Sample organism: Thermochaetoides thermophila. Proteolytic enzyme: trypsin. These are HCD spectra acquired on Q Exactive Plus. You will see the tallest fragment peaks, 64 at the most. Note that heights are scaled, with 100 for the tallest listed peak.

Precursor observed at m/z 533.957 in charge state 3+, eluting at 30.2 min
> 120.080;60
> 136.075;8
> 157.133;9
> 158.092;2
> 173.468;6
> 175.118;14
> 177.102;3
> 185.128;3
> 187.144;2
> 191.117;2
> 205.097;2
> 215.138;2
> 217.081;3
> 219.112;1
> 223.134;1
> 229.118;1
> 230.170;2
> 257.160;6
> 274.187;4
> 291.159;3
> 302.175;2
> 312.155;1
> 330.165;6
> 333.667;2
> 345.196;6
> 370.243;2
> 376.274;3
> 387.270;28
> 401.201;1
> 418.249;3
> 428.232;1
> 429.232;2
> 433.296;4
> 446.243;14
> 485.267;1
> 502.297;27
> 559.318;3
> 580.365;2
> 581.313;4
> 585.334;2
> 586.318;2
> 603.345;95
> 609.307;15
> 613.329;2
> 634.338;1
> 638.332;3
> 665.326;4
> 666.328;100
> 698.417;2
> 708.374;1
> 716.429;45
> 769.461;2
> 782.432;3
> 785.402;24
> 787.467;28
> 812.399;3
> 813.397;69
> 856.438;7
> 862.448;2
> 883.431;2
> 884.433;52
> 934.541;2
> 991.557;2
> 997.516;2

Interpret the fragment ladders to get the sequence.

The precursor at m/z 533.957 with charge 3+ has a neutral mass of 1598.849 Da.

Starting from water plus a proton (19.018), the y series reads from the C-terminus:
y1 175.118: +156.100 = R
y2 274.187: +99.069 = V
y3 387.270: +113.083 = L/I
y4 502.297: +115.027 = D
y5 603.345: +101.048 = T
y6 716.429: +113.084 = L/I
y7 787.467: +71.038 = A
y8 934.541: +147.074 = F
y9 991.557: +57.016 = G
Step from the final y ion to the whole peptide (MH+): 608.30 = residues not identified by this step

We read the b series from the N-terminus, starting from a proton (1.007):
b1 345.196: +344.189 = D with the terminal +229.16
b2 446.243: +101.047 = T
b3 609.307: +163.064 = Y
b4 666.328: +57.021 = G
b5 813.397: +147.069 = F
b6 884.433: +71.036 = A
b7 997.516: +113.083 = L/I

Match = (tmt)-DTYGFAITDIVR, mass (calc.) = 1598.851 Da. The ladders do not distinguish L from I.

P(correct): 0.99
What each peak is:
m/z 175.118: y_1
m/z 274.187: y_2
m/z 387.270: y_3
m/z 502.297: y_4
m/z 603.345: y_5
m/z 302.175: y_5^2
m/z 716.429: y_6
m/z 787.467: y_7
m/z 934.541: y_8
m/z 991.557: y_9
m/z 345.196: b_1
m/z 446.243: b_2
m/z 609.307: b_3
m/z 666.328: b_4
m/z 813.397: b_5
m/z 884.433: b_6
m/z 997.516: b_7
m/z 158.092: y_1-NH3
m/z 257.160: y_2-NH3
m/z 370.243: y_3-NH3
m/z 485.267: y_4-NH3
m/z 585.334: y_5-H2O
m/z 586.318: y_5-NH3
m/z 698.417: y_6-H2O
m/z 769.461: y_7-H2O
m/z 428.232: b_2-H2O
m/z 418.249: a_2
m/z 581.313: a_3
m/z 638.332: a_4
m/z 785.402: a_5
m/z 856.438: a_6
m/z 157.133: AI-CO internal
m/z 177.102: GF-CO internal
m/z 185.128: AI internal
m/z 187.144: IT-CO internal
m/z 191.117: FA-CO internal
m/z 205.097: GF internal
m/z 215.138: IT internal
m/z 217.081: TD internal
m/z 219.112: FA internal
m/z 229.118: DI internal
m/z 312.155: ITD-H2O internal
m/z 330.165: ITD internal
m/z 401.201: AITD internal
m/z 429.232: TDIV internal
m/z 120.080: immonium F
m/z 136.075: immonium Y
m/z 230.170: whole tag